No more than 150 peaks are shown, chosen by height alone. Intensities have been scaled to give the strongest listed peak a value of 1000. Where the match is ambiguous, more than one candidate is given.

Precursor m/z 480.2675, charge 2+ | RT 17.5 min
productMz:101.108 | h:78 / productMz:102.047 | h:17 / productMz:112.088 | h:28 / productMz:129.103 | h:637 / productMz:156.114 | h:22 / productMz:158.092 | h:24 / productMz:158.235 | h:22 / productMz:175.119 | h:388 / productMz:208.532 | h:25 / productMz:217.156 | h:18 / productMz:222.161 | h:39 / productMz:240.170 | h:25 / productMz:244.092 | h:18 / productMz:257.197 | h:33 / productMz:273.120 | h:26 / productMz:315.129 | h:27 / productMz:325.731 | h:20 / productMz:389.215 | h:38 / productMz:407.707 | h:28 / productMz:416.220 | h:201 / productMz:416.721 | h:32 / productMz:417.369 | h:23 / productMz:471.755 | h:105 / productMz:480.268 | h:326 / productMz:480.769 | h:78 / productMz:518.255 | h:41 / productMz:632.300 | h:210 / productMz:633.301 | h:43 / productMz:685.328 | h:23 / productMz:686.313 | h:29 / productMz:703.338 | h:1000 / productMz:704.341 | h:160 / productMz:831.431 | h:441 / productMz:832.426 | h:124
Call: KKANEVDR 99%
Chemical formula: C39H70N14O14; Calculated monoisotopic mass: 958.5196 Da; Error: +0.9 ppm; Intensity explained: 78%; Bond coverage: 6 of 7; Precursor neutral mass: 958.520 Da; Order taken from the database: V6-D7
Assigned peaks: y1 (175.12); y3 (389.22); y4 (518.26); y5 (632.30); y6 (703.34); y7 (831.43); y7²⁺ (416.22); b2 (257.20); y1-NH3 (158.09); y2-NH3 (273.12); y6-H2O (685.33); y6-NH3 (686.31); y7-NH3²⁺ (407.71); b2-NH3 (240.17); a1 (101.11); precursor-NH3²⁺ (471.76); precursor²⁺ (480.27); int. NE (244.09); int. ANE (315.13); immonium R-NH3 (112.09); y7²⁺ M+1 (416.72); precursor²⁺ M+1 (480.77); y5 M+1 (633.30); y6 M+1 (704.34)

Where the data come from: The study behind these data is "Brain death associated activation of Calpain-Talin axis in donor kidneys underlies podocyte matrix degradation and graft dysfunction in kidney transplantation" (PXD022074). Taxon: Homo sapiens. Conditions of this sample: run type: fraction series; material: kidney cortex biopsy, pooled; fraction: gel slice 16. Enzyme used for proteolysis: trypsin. The instrument in this experiment was Q Exactive HF.